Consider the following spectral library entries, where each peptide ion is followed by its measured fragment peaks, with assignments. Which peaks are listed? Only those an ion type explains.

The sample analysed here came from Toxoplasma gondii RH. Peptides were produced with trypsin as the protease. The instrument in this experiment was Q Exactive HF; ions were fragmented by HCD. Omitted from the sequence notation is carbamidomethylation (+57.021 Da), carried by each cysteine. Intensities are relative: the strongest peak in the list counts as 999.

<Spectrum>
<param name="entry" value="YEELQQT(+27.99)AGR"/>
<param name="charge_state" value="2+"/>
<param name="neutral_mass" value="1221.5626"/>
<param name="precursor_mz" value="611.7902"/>
<mzs>86.0972 101.0716 102.0556 112.0873 129.0661 129.1131 136.0760 158.0926 175.1192 215.1169 215.1396 225.1235 231.0973 232.1405 241.0826 242.1500 243.1343 259.0930 265.1185 293.1133 303.1774 335.6674 404.1457 414.2104 422.1577 432.2200 543.2539 560.2810 670.3317 671.3129 688.3387 801.4236 912.4571 913.4465 930.4641 1059.5165</mzs>
<intensities>377 125 119 46 27 26 999 39 138 39 118 36 23 68 31 53 54 62 598 435 64 30 30 81 165 54 54 199 30 80 302 257 38 43 441 102</intensities>
<ion>"imm(L/I)" "imm(Q)" "imm(E)" "imm(R-NH3)" "int. AG" "imm(R)" "imm(Y)" "y1-NH3" "y1" "y2-NH3" "int. EL-CO" "int. EL-H2O" "int. EE-CO" "y2" "int. EE-H2O" "int. LQ" "int. EL" "int. EE" "a2" "b2" "y3" "y6-H2O^2" "b3-H2O" "y4-H2O" "b3" "y4" "y5-NH3" "y5" "y6-H2O" "y6-NH3" "y6" "y7" "y8-H2O" "y8-NH3" "y8" "y9"</ion>
</Spectrum>
Assignment confidence: very likely

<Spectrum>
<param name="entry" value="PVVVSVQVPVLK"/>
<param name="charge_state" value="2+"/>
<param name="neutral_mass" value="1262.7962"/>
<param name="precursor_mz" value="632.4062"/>
<mzs>101.0718 129.1026 130.0869 147.1133 169.1337 171.1494 187.1082 197.1287 199.1451 228.1347 260.1979 286.1772 296.1971 310.2112 315.1680 395.2700 414.2353 456.3187 555.3860 683.4403 869.5515 968.6125 1067.6780</mzs>
<intensities>100 180 98 112 938 115 65 999 51 77 133 47 424 74 117 54 58 649 130 74 232 153 177</intensities>
<ion>"imm(Q)" "y1-H2O" "y1-NH3" "y1" "a2" "int. VV-CO" "int. VS" "b2" "int. VV" "int. VQ" "y2" "int. VVS" "b3" "int. PVL" "int. SVQ" "b4" "int. VSVQ" "y4" "y5" "y6" "y8" "y9" "y10"</ion>
</Spectrum>
Assignment confidence: near certain